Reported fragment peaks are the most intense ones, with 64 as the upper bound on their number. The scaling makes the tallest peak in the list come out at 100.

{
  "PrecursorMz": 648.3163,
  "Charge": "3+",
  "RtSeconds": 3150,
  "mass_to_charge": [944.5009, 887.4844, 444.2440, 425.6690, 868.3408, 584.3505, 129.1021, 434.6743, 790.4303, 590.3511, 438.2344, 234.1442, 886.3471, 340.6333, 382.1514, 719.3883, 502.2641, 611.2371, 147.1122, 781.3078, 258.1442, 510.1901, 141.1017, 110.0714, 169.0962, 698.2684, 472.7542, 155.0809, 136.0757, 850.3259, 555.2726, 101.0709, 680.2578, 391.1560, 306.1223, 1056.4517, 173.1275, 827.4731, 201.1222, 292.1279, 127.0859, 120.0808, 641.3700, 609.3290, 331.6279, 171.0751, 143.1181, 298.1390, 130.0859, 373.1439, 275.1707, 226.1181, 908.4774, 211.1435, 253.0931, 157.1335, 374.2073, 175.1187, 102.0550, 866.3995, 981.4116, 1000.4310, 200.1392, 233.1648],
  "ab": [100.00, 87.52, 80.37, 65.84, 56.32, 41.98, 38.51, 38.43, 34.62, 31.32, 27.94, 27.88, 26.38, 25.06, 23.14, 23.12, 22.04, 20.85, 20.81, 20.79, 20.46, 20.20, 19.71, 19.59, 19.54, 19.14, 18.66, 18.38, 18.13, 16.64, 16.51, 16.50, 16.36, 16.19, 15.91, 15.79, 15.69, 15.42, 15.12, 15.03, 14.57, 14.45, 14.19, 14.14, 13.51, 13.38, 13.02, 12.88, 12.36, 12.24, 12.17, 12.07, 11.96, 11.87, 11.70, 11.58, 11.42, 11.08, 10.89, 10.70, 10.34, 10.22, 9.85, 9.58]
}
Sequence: HDAGETSTSLGPAESGLVSK
P(correct): 99%
Molecular formula: C80H131N23O33 | Error: -0.5 ppm | Explained intensity: 68% | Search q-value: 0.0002 | Neutral mass: 1941.927 Da | Residues the ladder does not order: H1-D2, A3-E5, T8-S9, S15-V18
Assigned peaks: {"102.0550": "E immonium", "110.0714": "H immonium", "127.0859": "int. GP-CO", "129.1021": "y1-H2O", "130.0859": "y1-NH3", "141.1017": "int. PA-CO", "147.1122": "y1", "155.0809": "int. GP", "169.0962": "int. PA", "173.1275": "int. SL-CO", "201.1222": "int. SL", "226.1181": "int. GPA", "234.1442": "y2", "253.0931": "b2", "258.1442": "int. SLG", "298.1390": "int. PAE", "306.1223": "b6++", "340.6333": "b7-H2O++", "391.1560": "b8-H2O++", "434.6743": "b9-H2O++", "444.2440": "y9++", "472.7542": "y10++", "510.1901": "b5", "555.2726": "int. PAESGL", "590.3511": "y6", "611.2371": "b6", "680.2578": "b7-H2O", "698.2684": "b7", "719.3883": "y7", "781.3078": "b8-H2O", "790.4303": "y8", "868.3408": "b9-H2O", "886.3471": "b9", "887.4844": "y9", "944.5009": "y10", "981.4116": "b10-H2O", "1056.4517": "b11"}

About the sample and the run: Source organism: Marchantia polymorpha. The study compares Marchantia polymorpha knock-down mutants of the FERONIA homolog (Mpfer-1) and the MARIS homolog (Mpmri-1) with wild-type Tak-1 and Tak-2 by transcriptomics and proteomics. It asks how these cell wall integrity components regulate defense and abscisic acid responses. Recorded for this sample: run type: fraction series; material: thallus with rhizoids; pooled conditions: Tak-1, Tak-2, Mpfer-1, Mpmri-1; extract: strong cation exchange fractionation; fraction: SCX fraction 6. Proteolytic enzyme: trypsin. Acquired on Q Exactive Plus with HCD.